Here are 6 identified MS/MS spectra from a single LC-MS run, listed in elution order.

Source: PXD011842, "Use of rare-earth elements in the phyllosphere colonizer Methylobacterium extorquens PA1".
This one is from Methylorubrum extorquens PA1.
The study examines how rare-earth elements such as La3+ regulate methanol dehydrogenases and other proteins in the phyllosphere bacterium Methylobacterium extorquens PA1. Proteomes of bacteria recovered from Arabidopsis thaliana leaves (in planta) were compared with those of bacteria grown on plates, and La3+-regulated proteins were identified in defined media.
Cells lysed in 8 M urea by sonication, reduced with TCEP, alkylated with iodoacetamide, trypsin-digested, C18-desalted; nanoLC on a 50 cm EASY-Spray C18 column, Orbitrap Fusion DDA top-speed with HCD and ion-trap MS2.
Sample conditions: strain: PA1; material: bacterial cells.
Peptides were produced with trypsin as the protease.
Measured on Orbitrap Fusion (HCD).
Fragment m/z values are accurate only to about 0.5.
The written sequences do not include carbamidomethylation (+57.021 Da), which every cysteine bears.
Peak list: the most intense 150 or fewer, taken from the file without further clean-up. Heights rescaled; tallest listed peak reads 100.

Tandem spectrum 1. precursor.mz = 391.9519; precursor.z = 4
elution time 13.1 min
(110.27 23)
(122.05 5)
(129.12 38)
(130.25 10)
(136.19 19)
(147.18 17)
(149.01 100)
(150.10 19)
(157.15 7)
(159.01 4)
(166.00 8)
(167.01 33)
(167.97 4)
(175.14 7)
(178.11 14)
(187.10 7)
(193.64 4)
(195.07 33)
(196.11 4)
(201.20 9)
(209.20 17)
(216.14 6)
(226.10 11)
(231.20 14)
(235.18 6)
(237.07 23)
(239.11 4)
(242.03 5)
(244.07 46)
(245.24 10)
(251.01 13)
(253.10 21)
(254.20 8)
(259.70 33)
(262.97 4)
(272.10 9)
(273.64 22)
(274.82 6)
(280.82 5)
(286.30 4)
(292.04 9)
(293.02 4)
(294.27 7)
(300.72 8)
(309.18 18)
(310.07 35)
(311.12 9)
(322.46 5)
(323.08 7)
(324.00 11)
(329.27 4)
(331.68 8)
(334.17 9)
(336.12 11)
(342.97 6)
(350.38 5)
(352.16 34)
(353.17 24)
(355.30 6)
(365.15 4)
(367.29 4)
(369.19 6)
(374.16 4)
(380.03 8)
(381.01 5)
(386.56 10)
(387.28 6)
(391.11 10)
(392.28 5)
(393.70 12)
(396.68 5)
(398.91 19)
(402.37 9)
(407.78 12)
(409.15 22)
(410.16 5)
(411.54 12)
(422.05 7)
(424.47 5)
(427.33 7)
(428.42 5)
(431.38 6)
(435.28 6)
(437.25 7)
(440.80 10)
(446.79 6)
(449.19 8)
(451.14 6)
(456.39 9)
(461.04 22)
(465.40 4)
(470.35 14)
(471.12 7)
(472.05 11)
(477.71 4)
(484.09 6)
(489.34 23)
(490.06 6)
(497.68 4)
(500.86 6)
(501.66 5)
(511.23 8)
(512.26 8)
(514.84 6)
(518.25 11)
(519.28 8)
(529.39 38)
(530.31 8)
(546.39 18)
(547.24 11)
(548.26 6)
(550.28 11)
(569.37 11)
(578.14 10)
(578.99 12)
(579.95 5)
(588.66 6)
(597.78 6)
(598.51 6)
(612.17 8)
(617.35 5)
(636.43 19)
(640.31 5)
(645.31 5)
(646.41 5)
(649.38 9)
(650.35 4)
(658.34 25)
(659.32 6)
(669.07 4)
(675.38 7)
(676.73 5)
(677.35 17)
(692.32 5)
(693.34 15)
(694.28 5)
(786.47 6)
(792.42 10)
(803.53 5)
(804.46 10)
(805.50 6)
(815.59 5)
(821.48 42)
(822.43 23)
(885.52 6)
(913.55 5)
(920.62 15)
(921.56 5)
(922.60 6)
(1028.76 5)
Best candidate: VGHDVHVYEREPK (very strong, 99%)
Fragment assignments: [(129.12, "a2+ or y1-H2O+"), (136.19, "imm. Y"), (147.18, "y1+"), (157.15, "b2+"), (226.10, "y2-H2O+"), (244.07, "y2+"), (294.27, "b3+"), (409.15, "b4+"), (410.16, "b4+ 13C"), (411.54, "y6++"), (461.04, "y7++"), (512.26, "y4-NH3+"), (529.39, "y4+ or y8++"), (578.99, "y9++"), (636.43, "y10++"), (645.31, "b6+"), (658.34, "y5+"), (659.32, "y5+ 13C"), (821.48, "y6+"), (822.43, "y6+ 13C"), (920.62, "y7+"), (921.56, "y7+ 13C")]

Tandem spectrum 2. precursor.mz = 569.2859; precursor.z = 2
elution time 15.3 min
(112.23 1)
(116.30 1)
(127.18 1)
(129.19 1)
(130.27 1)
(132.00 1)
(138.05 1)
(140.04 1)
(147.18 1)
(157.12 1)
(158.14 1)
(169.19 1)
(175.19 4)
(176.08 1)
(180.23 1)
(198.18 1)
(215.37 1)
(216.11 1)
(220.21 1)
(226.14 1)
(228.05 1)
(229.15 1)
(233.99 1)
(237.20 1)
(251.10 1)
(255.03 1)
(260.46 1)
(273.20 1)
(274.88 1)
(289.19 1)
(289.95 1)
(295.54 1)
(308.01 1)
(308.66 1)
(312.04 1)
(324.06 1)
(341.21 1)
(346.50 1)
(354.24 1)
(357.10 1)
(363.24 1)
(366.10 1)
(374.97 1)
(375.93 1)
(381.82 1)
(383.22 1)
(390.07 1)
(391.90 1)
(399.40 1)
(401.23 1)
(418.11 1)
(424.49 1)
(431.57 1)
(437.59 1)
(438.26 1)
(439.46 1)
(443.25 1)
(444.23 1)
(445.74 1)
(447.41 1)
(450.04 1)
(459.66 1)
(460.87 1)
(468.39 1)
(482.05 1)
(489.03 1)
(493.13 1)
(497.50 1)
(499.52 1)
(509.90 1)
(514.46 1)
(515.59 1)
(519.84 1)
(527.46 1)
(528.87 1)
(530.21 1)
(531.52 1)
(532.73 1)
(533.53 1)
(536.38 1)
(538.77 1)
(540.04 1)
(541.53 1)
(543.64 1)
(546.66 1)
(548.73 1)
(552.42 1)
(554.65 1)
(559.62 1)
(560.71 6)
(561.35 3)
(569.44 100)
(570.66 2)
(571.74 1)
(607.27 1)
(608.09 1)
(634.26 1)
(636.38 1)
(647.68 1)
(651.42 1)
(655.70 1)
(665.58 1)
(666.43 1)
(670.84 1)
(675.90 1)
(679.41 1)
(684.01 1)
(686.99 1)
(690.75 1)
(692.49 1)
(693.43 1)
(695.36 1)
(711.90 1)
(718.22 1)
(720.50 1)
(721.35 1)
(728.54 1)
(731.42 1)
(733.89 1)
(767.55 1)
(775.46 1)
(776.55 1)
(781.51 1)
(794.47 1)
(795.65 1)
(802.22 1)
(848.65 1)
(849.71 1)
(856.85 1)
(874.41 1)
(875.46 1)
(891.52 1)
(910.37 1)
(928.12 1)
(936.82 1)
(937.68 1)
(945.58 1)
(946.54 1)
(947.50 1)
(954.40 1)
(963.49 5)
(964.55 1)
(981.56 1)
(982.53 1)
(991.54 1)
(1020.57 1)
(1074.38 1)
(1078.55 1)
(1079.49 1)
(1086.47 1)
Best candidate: RAESYLQDR (very strong, 99%)
Fragment assignments: [(129.19, "a1+"), (157.12, "y1-H2O+"), (158.14, "y1-NH3+"), (175.19, "y1+"), (273.20, "y2-NH3+"), (357.10, "b3+"), (444.23, "b4+"), (531.52, "y4+"), (560.71, "prec-H2O++"), (607.27, "b5+"), (608.09, "b5+ 13C"), (720.50, "b6+"), (721.35, "b6+ 13C"), (781.51, "y6+"), (848.65, "b7+"), (849.71, "b7+ 13C"), (945.58, "b8-H2O+"), (946.54, "b8-NH3+"), (947.50, "b8-NH3+ 13C"), (963.49, "b8+"), (964.55, "b8+ 13C"), (981.56, "y8+")]

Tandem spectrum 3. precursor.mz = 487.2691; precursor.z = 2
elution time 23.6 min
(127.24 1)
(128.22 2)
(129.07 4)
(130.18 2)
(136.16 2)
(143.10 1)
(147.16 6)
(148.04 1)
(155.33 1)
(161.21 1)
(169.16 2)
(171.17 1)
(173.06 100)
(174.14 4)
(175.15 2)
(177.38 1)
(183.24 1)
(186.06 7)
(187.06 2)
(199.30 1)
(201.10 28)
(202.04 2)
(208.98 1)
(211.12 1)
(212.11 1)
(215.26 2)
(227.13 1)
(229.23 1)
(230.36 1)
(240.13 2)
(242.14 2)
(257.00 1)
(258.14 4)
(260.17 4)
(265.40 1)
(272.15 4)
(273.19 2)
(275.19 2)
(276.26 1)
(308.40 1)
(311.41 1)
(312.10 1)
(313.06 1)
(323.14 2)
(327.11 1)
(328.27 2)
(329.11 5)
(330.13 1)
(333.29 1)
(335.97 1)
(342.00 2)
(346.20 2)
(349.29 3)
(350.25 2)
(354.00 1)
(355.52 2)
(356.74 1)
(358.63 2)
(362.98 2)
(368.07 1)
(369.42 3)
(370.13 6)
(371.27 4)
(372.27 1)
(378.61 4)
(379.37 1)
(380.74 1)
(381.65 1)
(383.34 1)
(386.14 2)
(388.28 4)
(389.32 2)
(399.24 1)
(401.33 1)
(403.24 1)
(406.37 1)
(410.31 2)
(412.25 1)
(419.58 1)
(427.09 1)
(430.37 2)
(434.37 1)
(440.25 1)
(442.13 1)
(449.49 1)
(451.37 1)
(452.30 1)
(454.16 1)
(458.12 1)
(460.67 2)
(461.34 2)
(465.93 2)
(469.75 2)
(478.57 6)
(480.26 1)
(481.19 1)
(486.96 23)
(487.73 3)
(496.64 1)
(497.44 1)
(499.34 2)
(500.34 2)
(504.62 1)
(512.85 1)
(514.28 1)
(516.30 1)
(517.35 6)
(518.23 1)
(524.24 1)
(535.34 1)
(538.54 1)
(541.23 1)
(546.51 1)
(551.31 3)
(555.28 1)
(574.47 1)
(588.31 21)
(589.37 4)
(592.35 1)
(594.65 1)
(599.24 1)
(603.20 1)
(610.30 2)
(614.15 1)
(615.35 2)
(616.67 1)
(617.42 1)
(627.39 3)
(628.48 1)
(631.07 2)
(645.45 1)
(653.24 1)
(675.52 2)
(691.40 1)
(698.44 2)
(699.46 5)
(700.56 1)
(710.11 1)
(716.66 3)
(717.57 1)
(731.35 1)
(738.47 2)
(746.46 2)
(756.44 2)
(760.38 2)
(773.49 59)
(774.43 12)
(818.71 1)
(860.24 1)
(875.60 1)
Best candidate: SLGQAEQLK (very strong, 99%)
Fragment assignments: [(129.07, "y1-H2O+"), (147.16, "y1+"), (173.06, "a2+"), (201.10, "b2+"), (242.14, "y2-H2O+"), (258.14, "b3+"), (260.17, "y2+"), (386.14, "b4+"), (388.28, "y3+"), (499.34, "y4-H2O+"), (500.34, "y4-NH3+"), (517.35, "y4+"), (518.23, "y4+ 13C"), (588.31, "y5+"), (589.37, "y5+ 13C"), (699.46, "y6-NH3+"), (700.56, "y6-NH3+ 13C"), (756.44, "y7-NH3+"), (773.49, "y7+"), (774.43, "y7+ 13C")]

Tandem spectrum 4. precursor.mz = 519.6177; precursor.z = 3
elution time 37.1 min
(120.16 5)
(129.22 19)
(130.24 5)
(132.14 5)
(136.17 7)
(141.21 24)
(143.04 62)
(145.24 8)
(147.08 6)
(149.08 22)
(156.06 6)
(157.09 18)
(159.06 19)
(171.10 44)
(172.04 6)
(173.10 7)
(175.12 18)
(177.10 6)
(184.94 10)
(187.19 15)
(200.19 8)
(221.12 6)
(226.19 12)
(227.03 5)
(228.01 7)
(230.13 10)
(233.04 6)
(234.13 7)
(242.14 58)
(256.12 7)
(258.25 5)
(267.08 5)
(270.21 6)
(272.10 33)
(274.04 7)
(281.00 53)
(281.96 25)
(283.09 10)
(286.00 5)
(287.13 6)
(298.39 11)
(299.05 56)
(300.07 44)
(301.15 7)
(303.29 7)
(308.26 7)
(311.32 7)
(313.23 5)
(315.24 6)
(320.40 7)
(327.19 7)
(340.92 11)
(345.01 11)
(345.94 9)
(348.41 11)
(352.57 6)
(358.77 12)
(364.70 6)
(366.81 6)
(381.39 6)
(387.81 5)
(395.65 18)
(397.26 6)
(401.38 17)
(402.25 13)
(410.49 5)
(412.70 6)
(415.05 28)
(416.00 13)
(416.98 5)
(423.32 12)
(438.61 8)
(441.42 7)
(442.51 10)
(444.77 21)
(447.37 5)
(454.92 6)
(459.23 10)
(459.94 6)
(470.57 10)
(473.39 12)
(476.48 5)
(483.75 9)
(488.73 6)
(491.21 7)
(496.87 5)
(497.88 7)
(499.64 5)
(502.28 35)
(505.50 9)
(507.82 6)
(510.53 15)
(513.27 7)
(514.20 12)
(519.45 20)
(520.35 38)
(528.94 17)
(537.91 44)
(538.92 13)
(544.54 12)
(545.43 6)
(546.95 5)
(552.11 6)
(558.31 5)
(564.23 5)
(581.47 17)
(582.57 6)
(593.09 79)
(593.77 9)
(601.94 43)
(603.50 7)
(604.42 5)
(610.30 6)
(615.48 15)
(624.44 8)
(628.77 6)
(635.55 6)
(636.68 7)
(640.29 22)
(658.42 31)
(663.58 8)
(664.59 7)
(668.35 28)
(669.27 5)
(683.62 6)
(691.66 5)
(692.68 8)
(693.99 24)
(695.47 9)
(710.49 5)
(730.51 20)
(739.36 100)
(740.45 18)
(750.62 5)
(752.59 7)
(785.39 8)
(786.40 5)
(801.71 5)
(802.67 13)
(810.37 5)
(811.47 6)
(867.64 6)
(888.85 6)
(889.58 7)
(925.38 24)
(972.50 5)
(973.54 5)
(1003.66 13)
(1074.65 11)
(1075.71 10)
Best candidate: GLAIQADSADAAAVKR (very strong, 99%)
Fragment assignments: [(143.04, "a2+"), (157.09, "y1-H2O+"), (171.10, "b2+"), (175.12, "y1+"), (242.14, "b3+"), (303.29, "y2+"), (401.38, "y8++"), (444.77, "y9++"), (473.39, "y4+"), (502.28, "y10++"), (537.91, "y11++"), (544.54, "y5+"), (601.94, "y12++"), (615.48, "y6+"), (658.42, "y13++"), (693.99, "y14++"), (730.51, "y7+"), (1003.66, "y10+"), (1074.65, "y11+")]

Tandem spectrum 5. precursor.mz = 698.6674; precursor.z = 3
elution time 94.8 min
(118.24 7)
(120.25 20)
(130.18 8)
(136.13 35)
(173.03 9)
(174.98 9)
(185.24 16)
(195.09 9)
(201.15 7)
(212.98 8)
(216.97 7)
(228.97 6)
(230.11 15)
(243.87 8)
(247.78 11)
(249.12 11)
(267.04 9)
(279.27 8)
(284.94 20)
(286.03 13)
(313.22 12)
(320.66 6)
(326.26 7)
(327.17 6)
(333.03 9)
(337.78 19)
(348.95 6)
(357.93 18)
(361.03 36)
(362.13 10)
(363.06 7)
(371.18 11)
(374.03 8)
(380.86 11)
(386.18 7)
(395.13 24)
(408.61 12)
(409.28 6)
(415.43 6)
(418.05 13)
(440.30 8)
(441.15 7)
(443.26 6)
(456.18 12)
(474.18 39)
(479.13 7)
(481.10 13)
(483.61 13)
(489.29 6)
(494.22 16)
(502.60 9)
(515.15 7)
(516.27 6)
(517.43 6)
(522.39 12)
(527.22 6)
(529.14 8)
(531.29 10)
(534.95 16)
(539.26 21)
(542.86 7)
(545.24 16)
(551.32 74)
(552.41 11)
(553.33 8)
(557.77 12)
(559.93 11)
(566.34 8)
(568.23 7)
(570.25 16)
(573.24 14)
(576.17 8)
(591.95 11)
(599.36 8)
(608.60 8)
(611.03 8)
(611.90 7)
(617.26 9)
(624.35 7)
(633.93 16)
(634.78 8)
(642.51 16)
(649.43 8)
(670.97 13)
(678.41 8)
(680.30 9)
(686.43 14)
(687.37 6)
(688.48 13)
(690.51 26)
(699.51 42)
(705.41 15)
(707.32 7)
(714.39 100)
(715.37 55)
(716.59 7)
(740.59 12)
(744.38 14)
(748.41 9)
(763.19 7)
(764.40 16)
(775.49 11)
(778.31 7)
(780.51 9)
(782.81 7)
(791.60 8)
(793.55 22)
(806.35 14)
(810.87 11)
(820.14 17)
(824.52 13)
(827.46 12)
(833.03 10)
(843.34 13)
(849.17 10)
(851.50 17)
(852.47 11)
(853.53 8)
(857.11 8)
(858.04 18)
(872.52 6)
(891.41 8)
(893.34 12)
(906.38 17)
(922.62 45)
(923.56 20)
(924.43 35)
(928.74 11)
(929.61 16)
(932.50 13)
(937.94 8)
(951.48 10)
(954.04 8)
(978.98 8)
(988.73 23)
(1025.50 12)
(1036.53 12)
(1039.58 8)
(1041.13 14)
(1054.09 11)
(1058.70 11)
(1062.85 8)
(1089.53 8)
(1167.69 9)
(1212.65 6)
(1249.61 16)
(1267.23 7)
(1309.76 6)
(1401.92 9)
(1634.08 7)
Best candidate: VTDQSFDMIETLYGVGYR (very strong, 99%)
Fragment assignments: [(120.25, "imm. F"), (136.13, "imm. Y"), (174.98, "y1+"), (201.15, "b2+"), (247.78, "y4++"), (357.93, "y6++"), (395.13, "y3+"), (494.22, "y4+"), (531.29, "b5+"), (551.32, "y5+"), (552.41, "y5+ 13C"), (678.41, "b6+"), (714.39, "y6+"), (715.37, "y6+ 13C"), (793.55, "b7+"), (827.46, "y7+"), (906.38, "b8-H2O+"), (924.43, "b8+")]

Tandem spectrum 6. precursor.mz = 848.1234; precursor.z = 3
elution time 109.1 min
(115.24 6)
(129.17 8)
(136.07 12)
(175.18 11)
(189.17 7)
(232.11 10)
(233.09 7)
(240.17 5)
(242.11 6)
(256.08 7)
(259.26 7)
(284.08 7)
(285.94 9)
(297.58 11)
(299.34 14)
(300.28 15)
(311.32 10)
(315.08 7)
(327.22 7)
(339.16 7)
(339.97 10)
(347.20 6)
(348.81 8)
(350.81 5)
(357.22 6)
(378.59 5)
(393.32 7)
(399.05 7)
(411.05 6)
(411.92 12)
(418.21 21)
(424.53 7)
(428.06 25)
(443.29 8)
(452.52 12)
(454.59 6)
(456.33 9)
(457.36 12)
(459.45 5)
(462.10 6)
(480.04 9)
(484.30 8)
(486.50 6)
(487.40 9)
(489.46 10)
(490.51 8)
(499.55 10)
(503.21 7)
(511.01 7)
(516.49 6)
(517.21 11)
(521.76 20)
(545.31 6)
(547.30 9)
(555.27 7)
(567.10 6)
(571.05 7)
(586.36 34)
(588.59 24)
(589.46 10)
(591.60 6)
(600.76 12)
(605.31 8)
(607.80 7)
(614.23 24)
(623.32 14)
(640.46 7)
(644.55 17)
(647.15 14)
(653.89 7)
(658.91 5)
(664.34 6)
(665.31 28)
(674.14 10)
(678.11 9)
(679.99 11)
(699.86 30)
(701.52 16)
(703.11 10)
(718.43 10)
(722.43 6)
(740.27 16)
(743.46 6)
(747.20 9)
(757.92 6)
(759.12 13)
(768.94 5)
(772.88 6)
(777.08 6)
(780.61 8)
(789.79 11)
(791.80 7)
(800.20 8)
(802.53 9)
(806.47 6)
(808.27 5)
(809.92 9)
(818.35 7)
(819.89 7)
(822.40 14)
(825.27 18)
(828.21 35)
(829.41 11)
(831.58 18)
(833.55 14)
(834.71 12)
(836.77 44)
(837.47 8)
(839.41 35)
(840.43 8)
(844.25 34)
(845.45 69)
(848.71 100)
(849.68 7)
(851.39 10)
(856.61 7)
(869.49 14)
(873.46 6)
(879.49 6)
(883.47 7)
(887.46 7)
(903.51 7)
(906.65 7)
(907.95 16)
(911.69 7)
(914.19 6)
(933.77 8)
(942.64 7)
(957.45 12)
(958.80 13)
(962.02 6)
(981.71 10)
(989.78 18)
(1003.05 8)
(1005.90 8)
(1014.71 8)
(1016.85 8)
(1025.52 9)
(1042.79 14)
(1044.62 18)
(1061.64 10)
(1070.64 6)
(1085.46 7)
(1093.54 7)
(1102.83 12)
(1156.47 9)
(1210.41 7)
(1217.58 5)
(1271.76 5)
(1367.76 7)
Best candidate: EGVAVPLAAVLYAADGSASVLAVADGR (very strong, 99%)
Fragment assignments: [(136.07, "imm. Y"), (175.18, "y1+"), (232.11, "y2+"), (347.20, "y3+"), (357.22, "b4+"), (418.21, "y4+"), (456.33, "b5+"), (588.59, "y6+"), (589.46, "y6+ 13C"), (701.52, "y7+"), (887.46, "y9+"), (958.80, "y10+"), (1102.83, "y12+"), (1156.47, "b25++"), (1217.58, "y13+"), (1271.76, "y14-NH3+")]